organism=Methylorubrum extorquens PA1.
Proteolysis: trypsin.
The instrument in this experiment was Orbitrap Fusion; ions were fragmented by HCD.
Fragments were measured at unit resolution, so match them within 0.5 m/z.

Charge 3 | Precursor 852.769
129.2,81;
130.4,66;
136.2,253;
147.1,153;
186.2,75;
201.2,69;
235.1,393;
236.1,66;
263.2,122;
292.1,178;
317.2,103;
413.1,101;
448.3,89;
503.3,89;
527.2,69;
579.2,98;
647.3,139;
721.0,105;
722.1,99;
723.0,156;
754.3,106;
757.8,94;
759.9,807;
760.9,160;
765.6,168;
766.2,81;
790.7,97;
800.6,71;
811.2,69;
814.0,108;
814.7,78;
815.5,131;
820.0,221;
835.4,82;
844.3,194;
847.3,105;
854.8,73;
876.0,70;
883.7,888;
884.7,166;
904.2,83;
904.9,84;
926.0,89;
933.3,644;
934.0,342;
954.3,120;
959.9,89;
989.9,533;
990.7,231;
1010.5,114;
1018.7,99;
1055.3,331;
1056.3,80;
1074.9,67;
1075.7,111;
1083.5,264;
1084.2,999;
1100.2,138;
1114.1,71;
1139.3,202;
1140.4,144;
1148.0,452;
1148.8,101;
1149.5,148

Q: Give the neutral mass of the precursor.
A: (m/z − 1.00728) × 3 = 2555.285 Da.

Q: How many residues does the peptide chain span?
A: Peptide length = 22 residues.

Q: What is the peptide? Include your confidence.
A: VYQGMIVGEHNRENDLEVNVLK 0.99

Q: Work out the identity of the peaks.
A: y1-H2O 129.2; Imm-Y 136.2; y1 147.1; a2 235.1; b2 263.2; b4 448.3; b5 579.2; y19+++ 723.0; b13++ 757.8; y20+++ 765.6; y13++ 790.7; y21+++ 820.0; y14++ 854.8; y15++ 883.7; y16++ 933.3; y17++ 989.9; y18++ 1055.3; y19++ 1083.5; y20++ 1148.0; b20++ 1149.5

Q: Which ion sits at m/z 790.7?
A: You are looking at y13++ at m/z 790.7, which corresponds to the last 13 residues (HNRENDLEVNVLK), charge 2+.

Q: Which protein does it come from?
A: Large ribosomal subunit assembly factor BipA (typA, A0A1S1P7R4), residues 517 to 538.